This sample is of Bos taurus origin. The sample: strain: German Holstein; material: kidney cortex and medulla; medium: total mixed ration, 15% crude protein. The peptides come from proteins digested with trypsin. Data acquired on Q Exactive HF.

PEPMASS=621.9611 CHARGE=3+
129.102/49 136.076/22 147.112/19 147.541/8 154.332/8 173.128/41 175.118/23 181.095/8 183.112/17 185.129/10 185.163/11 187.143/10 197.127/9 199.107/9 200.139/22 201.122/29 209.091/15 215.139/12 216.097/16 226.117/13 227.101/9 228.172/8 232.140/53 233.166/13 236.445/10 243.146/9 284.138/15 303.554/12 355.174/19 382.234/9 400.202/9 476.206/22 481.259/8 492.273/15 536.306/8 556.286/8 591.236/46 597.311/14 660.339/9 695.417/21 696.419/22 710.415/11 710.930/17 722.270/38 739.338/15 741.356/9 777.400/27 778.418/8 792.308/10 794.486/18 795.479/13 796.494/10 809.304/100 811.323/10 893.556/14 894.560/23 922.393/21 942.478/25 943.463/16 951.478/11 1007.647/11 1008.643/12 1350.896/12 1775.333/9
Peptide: NKPWAPTFLSMDEDGR
How sure: almost certain
Calculated mass: 1862.8621 Da
Explained intensity: 36%
Backbone bonds with an ion: 9 of 15
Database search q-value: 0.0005
Measured neutral mass: 1862.861 Da
Order not fixed by the main ion series: N1-K2, P3-A5, P6-F8, E13-D14
Marked peaks:
ion	m/z
y1	175.118
b2-NH3	226.117
y2	232.140
b2	243.146
internal PWA	355.174
y4	476.206
y5	591.236
b5	597.311
y6	722.270
b7-H2O	777.400
y7	809.304
y8	922.393
b8	942.478